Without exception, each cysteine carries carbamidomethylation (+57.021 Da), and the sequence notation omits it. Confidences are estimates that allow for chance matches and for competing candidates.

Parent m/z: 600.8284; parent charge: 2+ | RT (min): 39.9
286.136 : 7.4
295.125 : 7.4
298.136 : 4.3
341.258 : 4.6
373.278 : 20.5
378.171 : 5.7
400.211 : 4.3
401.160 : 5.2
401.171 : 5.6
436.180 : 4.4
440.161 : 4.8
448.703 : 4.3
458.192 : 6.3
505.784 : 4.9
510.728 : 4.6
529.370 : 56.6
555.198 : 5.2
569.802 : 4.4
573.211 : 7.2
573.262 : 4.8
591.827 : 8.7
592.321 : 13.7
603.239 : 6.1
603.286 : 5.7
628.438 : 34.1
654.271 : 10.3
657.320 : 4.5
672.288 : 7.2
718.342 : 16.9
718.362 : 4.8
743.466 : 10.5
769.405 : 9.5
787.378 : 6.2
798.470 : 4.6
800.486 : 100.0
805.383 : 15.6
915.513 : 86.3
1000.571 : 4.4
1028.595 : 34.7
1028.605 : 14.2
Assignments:
ion	m/z
y8+	800.486
y9+	915.513
y5+	529.370
y10+	1028.595
y6+	628.438
y3+	373.278
parent-NH3++	592.321
y7+	743.466
b7-H2O+	654.271
parent-H2O++	591.827
b3+	286.136
b6+	573.211
b7+	672.288
b5+	458.192
b4+	401.171
b6-H2O+	555.198
Likeliest peptide: GDLDGDVGVLLK
ID confidence: almost certain, 99%
Modified residues: none | Molecular formula: C52H89N13O19 | Error: +2.1 ppm | Matched intensity: 73% | Bond coverage: 7 of 11 | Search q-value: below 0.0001 | Protein match: Magnesium and cobalt efflux protein corC-like protein (CCNA_00369, A0A0H3C5Q3) | Protein positions: 255-266 | Taxon: Caulobacter vibrioides | Precursor neutral mass: 1199.642 Da | Termini: one end was not made by the enzyme | Residues the ladder does not order: G1-D2, G8-V9, L10-K12

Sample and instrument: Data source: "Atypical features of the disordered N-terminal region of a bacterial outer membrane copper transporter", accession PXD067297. Species of origin: Caulobacter vibrioides NA1000. Digestion was done with trypsin. Run on timsTOF Pro.